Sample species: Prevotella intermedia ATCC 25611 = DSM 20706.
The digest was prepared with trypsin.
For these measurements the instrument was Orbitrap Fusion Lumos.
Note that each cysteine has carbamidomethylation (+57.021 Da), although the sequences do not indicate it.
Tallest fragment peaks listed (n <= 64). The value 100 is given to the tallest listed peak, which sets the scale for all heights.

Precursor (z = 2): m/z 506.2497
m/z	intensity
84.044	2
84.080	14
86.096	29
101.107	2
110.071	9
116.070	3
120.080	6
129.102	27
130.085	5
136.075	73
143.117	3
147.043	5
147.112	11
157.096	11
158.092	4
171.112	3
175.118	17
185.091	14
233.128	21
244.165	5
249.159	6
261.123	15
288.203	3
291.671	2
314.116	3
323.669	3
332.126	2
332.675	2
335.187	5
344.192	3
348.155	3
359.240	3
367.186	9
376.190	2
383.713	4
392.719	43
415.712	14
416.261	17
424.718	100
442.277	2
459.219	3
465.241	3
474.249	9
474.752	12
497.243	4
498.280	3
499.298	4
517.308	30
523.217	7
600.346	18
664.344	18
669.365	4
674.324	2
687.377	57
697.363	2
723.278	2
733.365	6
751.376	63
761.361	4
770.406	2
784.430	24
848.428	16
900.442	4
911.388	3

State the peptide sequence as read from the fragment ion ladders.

Precursor neutral mass is 1010.485 Da (m/z 506.2497, charge state 2+).

From the C-terminus, the y series, with water plus one proton (19.018) as its origin:
y1 175.118: +156.100 = R
y2 288.203: +113.085 = L/I
y3 359.240: +71.037 = A
y4 416.261: +57.021 = G
y5 517.308: +101.047 = T
y6 664.344: +147.036 = M(+15.99)
y7 751.376: +87.032 = S
y8 848.428: +97.052 = P
From the last y ion to the whole peptide (MH+): 163.06 = Y

b series, read from the N-terminus, beginning at a proton (1.007):
b2 261.123: +260.116 = a gap that could be L/I + M(+15.99), or P + Y
b3 348.155: +87.032 = S

The assignment is YPSM(ox)TGALR, and calculation gives its mass as 1010.486 Da. Caveat: nothing in these steps tells L from I.

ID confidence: secure, 99%
What each peak is:
mz,ion
86.096,Imm-L/I
136.075,Imm-Y
157.096,int PS-CO
158.092,y1-NH3
175.118,y1
185.091,int PS
233.128,a2
261.123,b2
288.203,y2
314.116,int PSM(ox)-H2O
323.669,y6-H2O++
332.126,int PSM(ox)
332.675,y6++
344.192,y7-CH4SO++
348.155,b3
359.240,y3
367.186,y7-H2O++
376.190,y7++
392.719,y8-CH4SO++
415.712,y8-H2O++
416.261,y4
424.718,y8++
474.249,precursor-CH4SO++
497.243,precursor-H2O++
499.298,y5-H2O
517.308,y5
600.346,y6-CH4SO
664.344,y6
687.377,y7-CH4SO
733.365,y7-H2O
751.376,y7
784.430,y8-CH4SO
848.428,y8